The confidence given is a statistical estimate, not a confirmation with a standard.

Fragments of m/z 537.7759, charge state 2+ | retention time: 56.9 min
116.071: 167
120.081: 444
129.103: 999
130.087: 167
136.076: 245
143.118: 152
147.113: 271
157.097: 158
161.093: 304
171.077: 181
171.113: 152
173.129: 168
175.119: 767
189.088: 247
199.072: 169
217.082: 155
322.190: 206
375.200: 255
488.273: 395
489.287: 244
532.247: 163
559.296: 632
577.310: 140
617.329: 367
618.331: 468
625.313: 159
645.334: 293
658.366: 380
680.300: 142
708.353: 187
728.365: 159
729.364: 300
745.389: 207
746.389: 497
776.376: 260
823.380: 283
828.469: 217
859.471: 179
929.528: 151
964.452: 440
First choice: ESLQELAER
Confidence in the match: 99%
Runners-up: none in contention
PTMs: none | Formula: C44H75N13O18 | Calculated monoisotopic mass: 1073.5353 Da | Error: +1.8 ppm | Matched intensity: 20% | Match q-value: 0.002 | Neutral mass: 1073.537 Da | Residues whose order the peaks leave open: E1-S2, E5-L6, A7-E8
Marked peaks: 175.119 y1, 189.088 a2, 199.072 b2-H2O, 217.082 b2, 375.200 y3, 617.329 y5, 728.365 y6-NH3, 745.389 y6

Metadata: Sampled organism(s): Bombyx mori. Sample details: material: whole animal; time: pupa, day 3 post-pupation; stage: pupa. Protease for the digest: trypsin. Mass spectrometer Orbitrap Exploris 480, fragmentation HCD.